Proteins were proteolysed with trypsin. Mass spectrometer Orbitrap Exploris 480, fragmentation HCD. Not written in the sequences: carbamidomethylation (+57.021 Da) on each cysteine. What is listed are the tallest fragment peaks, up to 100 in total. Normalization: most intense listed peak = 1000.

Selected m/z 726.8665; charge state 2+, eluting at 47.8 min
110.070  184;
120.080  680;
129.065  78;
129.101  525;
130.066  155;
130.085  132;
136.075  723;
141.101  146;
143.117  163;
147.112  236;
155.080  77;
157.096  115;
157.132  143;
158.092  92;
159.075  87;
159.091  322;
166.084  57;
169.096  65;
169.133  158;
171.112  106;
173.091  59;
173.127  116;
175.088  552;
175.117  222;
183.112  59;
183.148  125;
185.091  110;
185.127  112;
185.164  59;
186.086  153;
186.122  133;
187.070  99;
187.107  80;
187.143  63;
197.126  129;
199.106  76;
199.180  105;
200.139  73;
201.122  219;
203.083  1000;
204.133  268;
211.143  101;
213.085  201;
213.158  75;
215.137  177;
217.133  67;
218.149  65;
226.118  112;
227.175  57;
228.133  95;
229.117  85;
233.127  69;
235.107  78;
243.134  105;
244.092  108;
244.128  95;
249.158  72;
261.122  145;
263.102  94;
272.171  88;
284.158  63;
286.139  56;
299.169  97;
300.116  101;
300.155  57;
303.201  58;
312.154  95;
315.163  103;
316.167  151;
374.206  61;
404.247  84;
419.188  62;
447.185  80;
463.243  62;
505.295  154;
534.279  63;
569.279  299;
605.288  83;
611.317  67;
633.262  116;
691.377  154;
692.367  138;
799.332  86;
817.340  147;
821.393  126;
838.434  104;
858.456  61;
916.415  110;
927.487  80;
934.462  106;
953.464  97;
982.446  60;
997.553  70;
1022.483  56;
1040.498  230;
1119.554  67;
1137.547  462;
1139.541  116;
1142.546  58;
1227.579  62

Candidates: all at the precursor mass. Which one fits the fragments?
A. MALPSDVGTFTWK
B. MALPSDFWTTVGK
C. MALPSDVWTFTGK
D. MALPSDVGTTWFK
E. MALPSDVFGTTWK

Choose B, MALPSDFWTTVGK. Per candidate, the matched b and y ions number 8 for A, 13 for B, 9 for C, 8 for D and 8 for E.

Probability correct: 0.99
Peak assignments: {"b(2)": 203.083, "Imm-F": 120.080, "a(2)": 175.088, "y(1)-H2O": 129.101, "y(10)": 1137.547, "Imm-W": 159.091, "y(10)++": 569.279, "y(2)": 204.133, "y(1)": 147.112, "y(9)": 1040.498, "y(5)": 505.295, "y(6)": 691.377, "b(3)": 316.167, "y(2)-H2O": 186.122, "y(1)-NH3": 130.085, "int PSDFW": 633.262, "y(7)": 838.434, "int PSD": 300.116, "y(8)": 953.464, "y(4)": 404.247, "y(2)-NH3": 187.107, "int PSDF": 447.185, "y(3)": 303.201, "y(9)-H2O": 1022.483}